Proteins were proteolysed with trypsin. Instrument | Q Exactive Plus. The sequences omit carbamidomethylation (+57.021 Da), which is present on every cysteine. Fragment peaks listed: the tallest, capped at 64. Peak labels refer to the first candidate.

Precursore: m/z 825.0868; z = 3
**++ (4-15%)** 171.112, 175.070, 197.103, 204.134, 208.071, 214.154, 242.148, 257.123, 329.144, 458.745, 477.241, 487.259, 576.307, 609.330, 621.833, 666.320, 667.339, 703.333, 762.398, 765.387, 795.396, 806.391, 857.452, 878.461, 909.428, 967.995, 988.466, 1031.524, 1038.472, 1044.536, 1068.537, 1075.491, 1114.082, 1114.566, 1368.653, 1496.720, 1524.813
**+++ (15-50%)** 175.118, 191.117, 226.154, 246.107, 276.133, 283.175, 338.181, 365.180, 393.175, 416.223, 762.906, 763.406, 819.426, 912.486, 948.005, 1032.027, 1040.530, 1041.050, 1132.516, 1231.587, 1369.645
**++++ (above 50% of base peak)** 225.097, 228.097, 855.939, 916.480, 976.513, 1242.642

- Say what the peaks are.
  175.118 [y1 +R]; 487.259 [y4 +QPS]; 703.333 [y6 +SE]; 988.466 [y9 +GVE]; 1075.491 [y10 +S]; 1132.516 [y11 +G]; 1231.587 [y12 +V]; 1368.653 [y13 +H]; 1496.720 [y14 +Q]; 1068.537 [y20 2+]; 225.097 [b2 +SH]; 338.181 [b3 +I]; 666.320 [b6 +VDN]; 765.387 [b7 +V]; 878.461 [b8 +L]; 1242.642 [b11 +VQH]; 621.833 [b11 2+]; 1524.813 [b15-H2O]; 762.906 [b15-H2O 2+]; 197.103 [a2]; 329.144 [int(VDN)]; 763.406 [b15-H2O 2+ isotope]; 1369.645 [y13 isotope]

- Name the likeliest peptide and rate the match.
  SHIVDNVLVQHVGSGVESEQPSR - 0.99

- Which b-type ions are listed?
  b2, b3, b6, b7, b8 and b11.

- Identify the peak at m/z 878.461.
  Ion b8 is the peak at m/z 878.461: the first 8 residues (SHIVDNVL), charge 1+.